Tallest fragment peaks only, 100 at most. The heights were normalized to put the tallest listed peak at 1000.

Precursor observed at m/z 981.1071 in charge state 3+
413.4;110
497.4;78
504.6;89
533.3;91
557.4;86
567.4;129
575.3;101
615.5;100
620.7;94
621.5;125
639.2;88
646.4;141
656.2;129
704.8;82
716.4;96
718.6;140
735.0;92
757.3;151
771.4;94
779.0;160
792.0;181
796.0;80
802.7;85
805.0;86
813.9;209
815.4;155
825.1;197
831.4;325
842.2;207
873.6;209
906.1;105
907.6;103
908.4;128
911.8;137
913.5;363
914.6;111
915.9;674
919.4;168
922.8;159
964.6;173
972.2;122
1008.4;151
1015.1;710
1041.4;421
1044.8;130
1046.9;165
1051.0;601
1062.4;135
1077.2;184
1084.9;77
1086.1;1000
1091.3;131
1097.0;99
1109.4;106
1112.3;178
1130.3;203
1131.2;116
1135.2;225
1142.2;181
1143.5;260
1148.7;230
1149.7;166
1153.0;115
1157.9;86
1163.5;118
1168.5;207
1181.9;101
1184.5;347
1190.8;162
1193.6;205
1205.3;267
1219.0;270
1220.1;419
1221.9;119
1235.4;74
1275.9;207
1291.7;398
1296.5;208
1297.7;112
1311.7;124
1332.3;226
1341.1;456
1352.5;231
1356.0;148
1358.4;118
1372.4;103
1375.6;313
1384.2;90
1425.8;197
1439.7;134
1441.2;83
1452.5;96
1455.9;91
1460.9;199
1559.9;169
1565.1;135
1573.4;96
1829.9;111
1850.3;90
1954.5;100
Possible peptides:
#1 AS(+79.97)SSSSALAAQAGQAGGSGFGFGGFGAALESR, very low
#2 ASS(+79.97)SSSALAAQAGQAGGSGFGFGGFGAALESR, very low
#3 ASSSSS(+79.97)ALAAQAGQAGGSGFGFGGFGAALESR, very low
#4 ASSS(+79.97)SSALAAQAGQAGGSGFGFGGFGAALESR, very low
Marked peaks, taking the likeliest candidate: y24++ at 1086.1; y22++ at 1015.1; b21++ or y20++ at 915.9; y23++ at 1051.0; b30++ at 1341.1; b11+ at 1041.4; b30-H3PO4++ at 1291.7; b10+ at 913.5; b27++ at 1184.5; y30++ at 1352.5; b26++ at 1148.7; b27-H3PO4++ at 1135.2; b19++ or y18-H2O++ at 813.9; b9+ at 842.2; y12+ at 1168.5; b12+ at 1112.3; y10+ at 964.6; b10-H3PO4+ at 815.4; y6+ at 646.4; y27++ at 1221.9; y20+ at 1829.9; b10+ iso1 at 914.6; y5+ at 575.3; b8+ at 771.4; b31++ at 1384.2; b19-H2O++ at 805.0

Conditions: Sample conditions: organism: Chlamydomonas reinhardtii; material: cells; genotype: wild type; medium: photoautotrophic, nitrogen-deficient, air with 5% CO2. The protein sample was treated with trypsin for digestion. Run on LTQ Orbitrap. Fragment m/z values are accurate only to about 0.5.